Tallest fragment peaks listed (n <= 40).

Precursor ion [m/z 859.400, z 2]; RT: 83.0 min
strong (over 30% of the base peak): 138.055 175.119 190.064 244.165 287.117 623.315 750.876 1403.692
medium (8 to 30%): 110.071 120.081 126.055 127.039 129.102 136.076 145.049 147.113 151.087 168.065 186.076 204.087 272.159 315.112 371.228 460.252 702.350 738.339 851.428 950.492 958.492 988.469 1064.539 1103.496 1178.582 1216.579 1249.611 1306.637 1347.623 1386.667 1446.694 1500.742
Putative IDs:
#1 [+57.0215]-C[+57.0215]PPGANNVLDYGLDR [highly likely, 90%]
PTMs: carbamidomethylation on the N-terminus and carbamidomethylation on C1 | Monoisotopic mass: 1716.7890 Da | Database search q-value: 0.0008 | Species: Bos taurus
Peaks accounted for: 136.076: Y immonium; 175.119: y1; 190.064: a1; 287.117: a2; 315.112: b2; 460.252: y4; 623.315: y5; 702.350: y13²⁺; 738.339: y6; 750.876: y14²⁺; 851.428: y7; 950.492: y8; 1064.539: y9; 1178.582: y10; 1249.611: y11; 1306.637: y12; 1386.667: y13-NH3; 1403.692: y13; 1500.742: y14

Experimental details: Sample: Bos taurus. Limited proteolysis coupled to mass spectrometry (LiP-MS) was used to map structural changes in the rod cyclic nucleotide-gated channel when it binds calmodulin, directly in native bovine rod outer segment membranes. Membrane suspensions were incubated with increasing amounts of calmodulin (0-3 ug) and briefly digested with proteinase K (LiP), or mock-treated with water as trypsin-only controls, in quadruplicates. The protein sample was treated with trypsin for digestion. Instrument: Orbitrap Exploris 480; fragmentation: HCD.